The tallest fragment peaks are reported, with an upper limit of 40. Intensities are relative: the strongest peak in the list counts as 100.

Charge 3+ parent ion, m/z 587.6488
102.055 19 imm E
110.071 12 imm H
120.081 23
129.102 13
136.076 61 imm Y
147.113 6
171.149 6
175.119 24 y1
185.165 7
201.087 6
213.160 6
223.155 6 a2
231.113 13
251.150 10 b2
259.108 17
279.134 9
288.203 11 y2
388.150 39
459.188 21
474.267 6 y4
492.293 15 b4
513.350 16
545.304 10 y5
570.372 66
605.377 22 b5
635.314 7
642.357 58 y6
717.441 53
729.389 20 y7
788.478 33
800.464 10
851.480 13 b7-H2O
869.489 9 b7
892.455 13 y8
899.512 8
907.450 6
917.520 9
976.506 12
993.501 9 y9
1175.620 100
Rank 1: HIIQIYTYSPAGELR
Certainty: 0.99
Molecular formula: C81H125N21O23
Bond coverage: 11 of 14
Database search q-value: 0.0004
Residues the ladder does not order: H1-I2, I3-Q4, G12-E13

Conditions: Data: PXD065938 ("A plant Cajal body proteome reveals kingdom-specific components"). The sample was taken from Nicotiana benthamiana. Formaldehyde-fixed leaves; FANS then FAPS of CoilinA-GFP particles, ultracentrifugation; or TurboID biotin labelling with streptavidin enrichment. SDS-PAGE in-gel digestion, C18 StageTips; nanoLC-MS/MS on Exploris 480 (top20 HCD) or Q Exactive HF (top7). Recorded for this sample: material: leaf nuclear fractions and isolated Cajal bodies; extract: fluorescence-activated sorted nuclei and particles, crosslink reversed; method: label-free, Orbitrap Exploris 480, top20 HCD; pooled peak list. Protein digestion was performed with trypsin. Fragments with a clear isotope pattern were recalculated as singly charged ions.